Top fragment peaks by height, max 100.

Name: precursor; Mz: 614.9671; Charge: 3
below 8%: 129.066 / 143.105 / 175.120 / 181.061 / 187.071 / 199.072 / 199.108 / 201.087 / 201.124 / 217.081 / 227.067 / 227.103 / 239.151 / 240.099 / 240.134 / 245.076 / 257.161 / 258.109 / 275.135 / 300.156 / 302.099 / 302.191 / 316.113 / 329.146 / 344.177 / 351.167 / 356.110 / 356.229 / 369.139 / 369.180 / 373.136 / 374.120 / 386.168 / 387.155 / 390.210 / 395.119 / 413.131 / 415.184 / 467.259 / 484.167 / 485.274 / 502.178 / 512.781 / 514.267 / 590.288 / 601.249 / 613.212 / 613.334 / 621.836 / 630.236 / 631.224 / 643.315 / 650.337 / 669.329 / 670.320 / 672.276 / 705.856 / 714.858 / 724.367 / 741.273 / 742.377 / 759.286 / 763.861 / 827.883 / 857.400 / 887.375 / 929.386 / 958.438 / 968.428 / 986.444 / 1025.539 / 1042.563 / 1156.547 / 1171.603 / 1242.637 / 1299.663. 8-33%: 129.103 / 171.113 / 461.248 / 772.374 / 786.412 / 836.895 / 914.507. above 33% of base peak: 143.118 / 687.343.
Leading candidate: AVEDEGAEQKVPEATNR
Confidence in the match: 0.99
Modified residues: none
Explained intensity: 79%
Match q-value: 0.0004
Source protein: Antithrombin-III (SERPINC1, A0A452RZB4)
Location: 63-79
Stretches of unproven order: A1-V2, T15-N16
Fragment annotation:
| m/z | ion |
|---|---|
| 175.120 | y1 |
| 390.210 | y3 |
| 461.248 | y4 |
| 590.288 | y5 |
| 687.343 | y6 |
| 344.177 | y6^2 |
| 786.412 | y7 |
| 914.507 | y8 |
| 1042.563 | y9 |
| 1171.603 | y10 |
| 1242.637 | y11 |
| 1299.663 | y12 |
| 650.337 | y12^2 |
| 714.858 | y13^2 |
| 772.374 | y14^2 |
| 836.895 | y15^2 |
| 171.113 | b2 |
| 300.156 | b3 |
| 415.184 | b4 |
| 601.249 | b6 |
| 672.276 | b7 |
| 929.386 | b9 |
| 1156.547 | b11 |
| 669.329 | y6-H2O |
| 670.320 | y6-NH3 |
| 1025.539 | y9-NH3 |
| 512.781 | y9-H2O^2 |
| 705.856 | y13-H2O^2 |
| 763.861 | y14-NH3^2 |
| 827.883 | y15-H2O^2 |
| 143.118 | a2 |
| 129.066 | internal GA |
| 187.071 | internal EG |
| 199.108 | internal PE-CO |
| 201.087 | internal AE |
| 217.081 | internal ED-CO |
| 227.067 | internal ED-H2O |
| 227.103 | internal PE |
| 240.099 | internal EQ-H2O |
| 245.076 | internal ED |
| 257.161 | internal QK |
| 258.109 | internal EQ |
| 302.099 | internal DEG |
| 329.146 | internal AEQ |
| 356.110 | internal EDE-H2O |
| 356.229 | internal QKV |
| 373.136 | internal DEGA |
| 374.120 | internal EDE |
| 386.168 | internal GAEQ |
| 485.274 | internal EQKV |

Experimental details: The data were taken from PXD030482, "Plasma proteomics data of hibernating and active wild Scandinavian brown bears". Material from Ursus arctos arctos was analysed. Conditions of this sample: material: blood plasma (EDTA); extract: 50K MWCO filter permeate. Digested with trypsin. Mass spectrometer Q Exactive HF, fragmentation HCD.